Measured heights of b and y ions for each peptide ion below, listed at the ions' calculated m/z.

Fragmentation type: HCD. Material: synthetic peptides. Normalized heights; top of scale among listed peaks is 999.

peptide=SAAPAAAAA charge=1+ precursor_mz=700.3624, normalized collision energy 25
327.166	70	b4
398.203	200	b5
469.241	420	b6
471.256	140	y6
540.278	779	b7
611.315	999	b8

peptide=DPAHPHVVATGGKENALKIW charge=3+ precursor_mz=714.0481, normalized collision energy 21
318.181	500	y2
421.183	500	b4
847.934	500	b17++
860.481	999	y16++
911.982	999	b18++

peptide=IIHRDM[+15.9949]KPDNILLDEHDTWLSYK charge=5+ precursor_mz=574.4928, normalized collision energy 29
147.113	434	y1
227.175	391	b2
310.176	217	y2
397.208	326	y3
510.292	152	y4
525.256	261	y8++
561.790	217	b9++
564.303	87	b14+++
589.777	478	y9++
618.811	586	b10++
647.291	456	y10++
653.655	65	y16+++
675.353	739	b11++
691.346	195	b17+++
696.372	304	y5
703.833	999	y11++
725.028	109	b18+++
731.895	217	b12++
760.375	803	y12++
797.419	239	y6
845.951	87	b14++
873.938	87	y14++
910.472	87	b15++
912.446	369	y7
1049.505	87	y8
1178.548	87	y9
1293.575	87	y10

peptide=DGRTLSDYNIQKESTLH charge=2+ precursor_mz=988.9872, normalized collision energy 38
156.077	999	y1
269.161	160	y2
329.157	70	b3
370.208	30	y3
430.204	30	b4
457.241	70	y4
511.731	20	b9++
543.289	40	b5
568.273	40	b10++
586.283	40	y5
630.321	130	b6
714.378	30	y6
745.348	529	b7
760.871	50	b13++
908.411	100	b8
1022.454	290	b9
1135.538	110	b10
1263.596	140	b11
1391.691	40	b12
1520.734	30	b13
1708.814	10	b15

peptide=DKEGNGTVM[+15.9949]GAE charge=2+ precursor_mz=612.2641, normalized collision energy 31
148.060	999	y1
219.098	340	y2
244.129	170	b2
276.119	100	y3
373.172	120	b3
423.154	400	y4
474.708	110	b9++
503.219	170	b10++
522.223	110	y5
544.236	80	b5
702.305	120	b7
801.374	330	b8
948.409	210	b9
1005.431	320	b10
1076.468	160	b11

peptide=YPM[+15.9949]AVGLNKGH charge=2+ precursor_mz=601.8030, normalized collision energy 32
156.077	549	y1
213.098	350	y2
261.123	130	b2
341.193	150	y3
362.709	20	y7++
398.227	20	y8++
408.159	100	b3
455.236	150	y4
471.745	130	y9++
479.196	140	b4
520.271	999	y10++
568.320	80	y5
578.264	100	b5
625.342	679	y6
635.286	10	b6
724.410	330	y7
795.447	450	y8
862.413	30	b8
942.483	220	y9
990.508	20	b9
1039.535	40	y10
1047.529	50	b10

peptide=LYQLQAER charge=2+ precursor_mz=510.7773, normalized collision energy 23
175.119	50	y1
277.155	340	b2
304.162	50	y2
372.704	210	y6++
375.199	160	y3
405.213	290	b3
454.235	170	y7++
503.257	310	y4
518.297	60	b4
616.341	539	y5
646.356	30	b5
717.393	20	b6
744.400	999	y6
907.463	140	y7

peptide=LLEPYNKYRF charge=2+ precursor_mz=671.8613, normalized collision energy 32
166.086	10	y1
227.175	430	b2
322.187	40	y2
356.218	50	b3
364.198	20	y5++
445.730	50	y6++
485.251	120	y3
494.256	589	y7++
558.777	60	y8++
589.322	10	b9++
613.346	80	y4
615.319	50	y9++
727.389	190	y5
890.452	140	y6
987.505	999	y7
1116.547	300	y8
1229.631	40	y9

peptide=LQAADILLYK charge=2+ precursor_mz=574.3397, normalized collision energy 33
147.113	150	y1
242.150	589	b2
310.176	310	y2
313.187	120	b3
418.250	10	y7++
423.260	320	y3
499.251	20	b5
536.344	220	y4
612.335	30	b6
649.428	180	y5
725.419	20	b7
764.455	150	y6
835.492	290	y7
906.529	999	y8
1034.588	60	y9

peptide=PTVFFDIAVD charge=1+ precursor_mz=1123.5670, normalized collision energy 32
199.108	240	b2
298.176	490	b3
445.245	440	b4
592.313	120	b5
707.340	999	b6
820.424	140	b7
891.461	110	b8

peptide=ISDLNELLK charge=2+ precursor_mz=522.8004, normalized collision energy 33
147.113	140	y1
201.123	190	b2
260.197	90	y2
316.150	70	b3
373.281	90	y3
502.324	60	y4
616.366	140	y5
672.320	80	b6
729.451	250	y6
785.404	40	b7
844.477	460	y7
931.509	999	y8

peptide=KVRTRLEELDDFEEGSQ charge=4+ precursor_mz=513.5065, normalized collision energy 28
147.076	390	y1
234.108	90	y2
291.130	40	y3
414.238	60	b10+++
420.173	50	y4
452.581	90	b11+++
501.604	30	b12+++
506.799	70	b8++
544.618	60	b13+++
549.215	50	y5
563.341	50	b9++
587.632	40	b14+++
606.639	30	b15+++
620.854	160	b10++
635.650	20	b16+++
678.367	999	b11++
751.902	370	b12++
816.423	250	b13++
880.944	40	b14++
909.455	70	b15++

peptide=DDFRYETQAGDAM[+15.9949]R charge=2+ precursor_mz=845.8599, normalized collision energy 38
175.119	999	y1
231.061	200	b2
378.130	100	b3
393.191	233	y3
534.231	266	b4
565.240	33	y5
579.248	33	y10++
636.277	33	y6
730.833	133	y12++
826.337	200	b6
927.384	100	b7
1055.443	100	b8
1183.501	133	b10
1298.528	566	b11
1369.566	67	b12